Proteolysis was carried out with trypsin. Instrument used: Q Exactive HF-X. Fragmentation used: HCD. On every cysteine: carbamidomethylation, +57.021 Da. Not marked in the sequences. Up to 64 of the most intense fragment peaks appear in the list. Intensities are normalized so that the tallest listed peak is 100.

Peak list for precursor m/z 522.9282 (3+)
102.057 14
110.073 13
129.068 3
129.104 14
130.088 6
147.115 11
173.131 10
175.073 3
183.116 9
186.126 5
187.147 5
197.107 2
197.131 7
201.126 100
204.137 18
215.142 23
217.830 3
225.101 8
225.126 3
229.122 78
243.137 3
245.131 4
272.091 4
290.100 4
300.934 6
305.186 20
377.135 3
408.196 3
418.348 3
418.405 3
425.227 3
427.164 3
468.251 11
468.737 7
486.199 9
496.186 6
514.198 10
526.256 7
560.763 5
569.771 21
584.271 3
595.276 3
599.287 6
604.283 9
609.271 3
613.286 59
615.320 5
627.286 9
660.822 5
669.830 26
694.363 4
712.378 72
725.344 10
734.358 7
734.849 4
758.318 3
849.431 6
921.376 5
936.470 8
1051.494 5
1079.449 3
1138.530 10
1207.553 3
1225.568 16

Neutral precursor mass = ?
From (m/z − 1.00728) × 3 we get 1565.763 Da.

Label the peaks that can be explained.
147.115 -> y1, 204.137 -> y2, 305.186 -> y3, 468.251 -> y4, 615.320 -> y5, 712.378 -> y6, 849.431 -> y7, 425.227 -> y7^2+, 936.470 -> y8, 468.737 -> y8^2+, 1051.494 -> y9, 526.256 -> y9^2+, 1138.530 -> y10, 569.771 -> y10^2+, 1225.568 -> y11, 613.286 -> y11^2+, 669.830 -> y12^2+, 734.358 -> y13^2+, 229.122 -> b2, 129.104 -> y1-H2O, 130.088 -> y1-NH3, 186.126 -> y2-H2O, 694.363 -> y6-H2O, 560.763 -> y10-H2O^2+, 1207.553 -> y11-H2O, 604.283 -> y11-H2O^2+, 660.822 -> y12-H2O^2+, 725.344 -> y13-H2O^2+, 201.126 -> a2, 175.073 -> SS internal, 197.107 -> SH-CO internal, 215.142 -> EI-CO internal, 225.101 -> SH internal, 225.126 -> EI-H2O internal, 243.137 -> EI internal, 245.131 -> PF internal, 272.091 -> SSD-H2O internal, 290.100 -> SSD internal, 377.135 -> SSDS internal, 408.196 -> PFY internal, 427.164 -> SDSH internal, 102.057 -> imm. E, 110.073 -> imm. H

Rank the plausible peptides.
* VEISSDSHPFYTGK: high

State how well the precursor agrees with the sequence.
The error is +16.9 ppm relative to the theoretical m/z of 522.9193.

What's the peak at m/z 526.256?
It is y9^2+ at m/z 526.256: the last 9 residues (DSHPFYTGK), charge 2+.

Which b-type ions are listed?
b2.

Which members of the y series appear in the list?
y1, y2, y3, y4, y5, y6, y7, y8, y9, y10, y11, y12 and y13.